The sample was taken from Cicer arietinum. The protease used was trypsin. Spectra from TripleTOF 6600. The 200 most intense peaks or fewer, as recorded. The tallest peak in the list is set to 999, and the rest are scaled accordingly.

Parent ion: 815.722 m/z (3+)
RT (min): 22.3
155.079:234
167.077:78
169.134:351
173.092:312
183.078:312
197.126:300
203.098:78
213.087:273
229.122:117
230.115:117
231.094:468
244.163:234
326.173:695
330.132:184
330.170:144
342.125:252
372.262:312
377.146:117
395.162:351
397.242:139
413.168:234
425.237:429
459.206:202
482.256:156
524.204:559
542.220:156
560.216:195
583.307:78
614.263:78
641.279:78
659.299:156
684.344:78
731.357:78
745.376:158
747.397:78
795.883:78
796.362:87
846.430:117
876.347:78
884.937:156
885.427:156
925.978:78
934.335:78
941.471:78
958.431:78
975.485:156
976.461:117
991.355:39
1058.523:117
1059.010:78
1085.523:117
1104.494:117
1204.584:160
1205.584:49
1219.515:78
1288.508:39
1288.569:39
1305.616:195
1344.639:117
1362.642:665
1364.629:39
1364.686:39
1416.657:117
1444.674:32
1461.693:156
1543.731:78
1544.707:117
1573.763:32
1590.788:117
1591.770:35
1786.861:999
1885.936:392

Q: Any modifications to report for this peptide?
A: No, none to report.

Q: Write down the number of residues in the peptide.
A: The peptide has 22 residues.

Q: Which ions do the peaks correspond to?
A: y(2) (244.163), y(3) (372.262), y(6) (745.376), y(7) (846.430), y(8) (975.485), y(10) (1204.584), y(11) (1305.616), y(12) (1362.642), y(13) (1461.693), y(13)++ (731.357), y(14)++ (795.883), y(16) (1786.861), y(17) (1885.936), y(19)++ (1058.523), b(3) (330.132), b(5) (560.216), b(6) (659.299), y(8)-NH3 (958.431), y(9)-H2O (1085.523), y(11)-NH3 (1288.569), y(12)-H2O (1344.639), y(13)-NH3 (1444.674), y(16)-H2O++ (884.937), y(16)-NH3++ (885.427), b(2)-H2O (183.078), b(4)-H2O (413.168), b(5)-H2O (542.220), b(6)-H2O (641.279), a(2) (173.092), TQ internal (230.115), EVP internal (326.173), TEV internal (330.170), PVEVGT internal (583.307), y(10) isotope (1205.584)

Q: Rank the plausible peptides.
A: EAETEVPVEVGTTQETEEDKPK, probability 99%

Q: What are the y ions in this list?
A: y2, y3, y6, y7, y8, y10, y11, y12, y13, y14, y16, y17 and y19.

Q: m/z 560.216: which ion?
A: The identity of the m/z 560.216 peak is b(5): the first 5 residues (EAETE), charge 1+.

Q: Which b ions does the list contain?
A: b3, b5 and b6.